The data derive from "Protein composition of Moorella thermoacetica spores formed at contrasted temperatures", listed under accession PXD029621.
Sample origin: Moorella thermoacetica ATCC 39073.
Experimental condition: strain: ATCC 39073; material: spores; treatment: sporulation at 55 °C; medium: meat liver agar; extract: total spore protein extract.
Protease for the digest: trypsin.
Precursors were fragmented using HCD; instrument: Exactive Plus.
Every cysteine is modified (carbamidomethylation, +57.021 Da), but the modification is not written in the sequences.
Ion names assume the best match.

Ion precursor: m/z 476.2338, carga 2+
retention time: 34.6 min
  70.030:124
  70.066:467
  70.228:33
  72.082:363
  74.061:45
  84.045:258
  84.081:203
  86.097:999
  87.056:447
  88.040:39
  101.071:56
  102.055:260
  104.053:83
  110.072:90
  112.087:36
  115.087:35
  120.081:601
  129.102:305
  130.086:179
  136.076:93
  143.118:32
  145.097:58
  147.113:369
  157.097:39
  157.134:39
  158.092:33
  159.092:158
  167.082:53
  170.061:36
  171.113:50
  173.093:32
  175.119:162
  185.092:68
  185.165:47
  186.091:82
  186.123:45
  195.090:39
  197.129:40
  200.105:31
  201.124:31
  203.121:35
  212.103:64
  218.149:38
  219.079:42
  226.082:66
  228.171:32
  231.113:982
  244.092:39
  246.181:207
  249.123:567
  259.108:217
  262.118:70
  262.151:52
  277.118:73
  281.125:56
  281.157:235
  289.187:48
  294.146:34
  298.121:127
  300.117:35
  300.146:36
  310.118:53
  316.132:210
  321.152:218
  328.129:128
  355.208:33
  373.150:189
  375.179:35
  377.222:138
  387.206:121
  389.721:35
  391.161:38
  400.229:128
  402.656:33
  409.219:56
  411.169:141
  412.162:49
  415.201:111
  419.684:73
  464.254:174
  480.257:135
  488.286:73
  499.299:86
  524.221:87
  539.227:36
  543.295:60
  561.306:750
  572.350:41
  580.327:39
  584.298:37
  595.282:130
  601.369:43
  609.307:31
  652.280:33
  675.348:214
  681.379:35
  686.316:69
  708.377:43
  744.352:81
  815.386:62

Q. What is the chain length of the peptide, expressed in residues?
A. 8 residues.

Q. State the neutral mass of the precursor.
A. 950.453 Da, found by subtracting 1.00728 from the m/z and multiplying the difference by 2.

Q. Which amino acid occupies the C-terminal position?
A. K = lysine.

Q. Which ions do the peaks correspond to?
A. 561.306 y5 | 120.081 immonium F | 249.123 a2 | 70.066 immonium P | 87.056 immonium N | 147.113 y1 | 72.082 immonium V | 129.102 y1-H2O | 102.055 a1 | 84.045 immonium E-H2O | 281.157 y5++ | 259.108 b2-H2O | 675.348 y6 | 316.132 internal PSM | 246.181 y2 | 84.081 immonium K-NH3 | 373.150 b3-H2O | 130.086 y1-NH3 | 464.254 y4 | 377.222 y3 | 298.121 internal PSM-H2O | 415.201 internal PSMV | 104.053 immonium M | 277.118 b2 | 543.295 y5-H2O | 391.161 b3 | 228.171 y2-H2O

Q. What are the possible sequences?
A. EFNPSMVK - secure

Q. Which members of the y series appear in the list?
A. y1, y2, y3, y4, y5 and y6.